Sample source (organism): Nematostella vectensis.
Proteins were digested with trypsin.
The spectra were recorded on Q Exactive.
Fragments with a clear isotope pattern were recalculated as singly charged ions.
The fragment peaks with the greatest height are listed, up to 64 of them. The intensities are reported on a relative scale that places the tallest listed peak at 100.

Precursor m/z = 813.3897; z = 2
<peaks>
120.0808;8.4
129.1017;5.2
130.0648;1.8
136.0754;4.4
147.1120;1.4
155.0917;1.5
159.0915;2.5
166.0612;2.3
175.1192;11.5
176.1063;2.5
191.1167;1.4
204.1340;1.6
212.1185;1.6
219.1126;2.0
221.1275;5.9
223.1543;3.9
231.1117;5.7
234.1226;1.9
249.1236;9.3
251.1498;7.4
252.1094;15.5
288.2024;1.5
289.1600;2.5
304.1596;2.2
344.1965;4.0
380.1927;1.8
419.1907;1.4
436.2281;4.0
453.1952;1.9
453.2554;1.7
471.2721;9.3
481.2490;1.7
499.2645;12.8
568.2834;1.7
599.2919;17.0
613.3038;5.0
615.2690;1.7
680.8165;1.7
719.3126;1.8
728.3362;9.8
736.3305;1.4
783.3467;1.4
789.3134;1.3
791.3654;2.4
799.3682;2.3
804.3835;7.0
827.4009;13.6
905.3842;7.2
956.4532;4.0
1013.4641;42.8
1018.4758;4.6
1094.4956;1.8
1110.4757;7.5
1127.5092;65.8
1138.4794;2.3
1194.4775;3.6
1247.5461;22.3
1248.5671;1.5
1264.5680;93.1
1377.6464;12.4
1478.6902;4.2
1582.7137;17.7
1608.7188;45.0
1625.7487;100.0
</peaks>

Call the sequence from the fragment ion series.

The precursor ion at m/z 813.3897 carries charge 2+, so its neutral mass is 1624.765 Da.

Series: y; read from: C-terminus; start: water plus a proton (19.018):
y1 175.1192: +156.1014 = R
y2 289.1600: +114.0408 = N
y3 436.2281: +147.0681 = F
y4 599.2919: +163.0638 = Y
y5 728.3362: +129.0443 = E
y6 827.4009: +99.0647 = V
y7 956.4532: +129.0523 = E
y8 1013.4641: +57.0109 = G
y9 1127.5092: +114.0451 = N
y10 1264.5680: +137.0588 = H
y11 1377.6464: +113.0784 = L/I
y12 1478.6902: +101.0438 = T
Delta (MH+ - last y): 147.08 = F

b series (read from the N-terminus; start 1.007, a proton):
b2 249.1236: +248.1163 = perhaps F + T (order unknown)
b4 499.2645: +250.1409 = perhaps H + L/I (order unknown)
b5 613.3038: +114.0393 = N
b(n) 799.3682: +186.0644 = perhaps W, or A + D, or E + G (order unknown)

The match is FTIHNGEVEYFNR (calculated mass 1624.763 Da). The steps do not tell L from I, so the letters chosen there are not shown by the ladders.

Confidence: high
Identified fragments: [(120.08, "imm(F)"), (136.08, "imm(Y)"), (175.12, "y1"), (221.13, "a2"), (223.15, "int(IH-CO)"), (231.11, "b2-H2O"), (249.12, "b2"), (251.15, "int(IH)"), (252.11, "int(HN)"), (289.16, "y2"), (344.20, "b3-H2O"), (436.23, "y3"), (471.27, "a4"), (481.25, "b4-H2O"), (499.26, "b4"), (599.29, "y4"), (613.30, "b5"), (680.82, "y11-NH3^2+"), (728.34, "y5"), (799.37, "b7"), (804.38, "p-H2O^2+"), (827.40, "y6"), (956.45, "y7"), (1013.46, "y8"), (1110.48, "y9-NH3"), (1127.51, "y9"), (1247.55, "y10-NH3"), (1264.57, "y10"), (1377.65, "y11"), (1478.69, "y12")]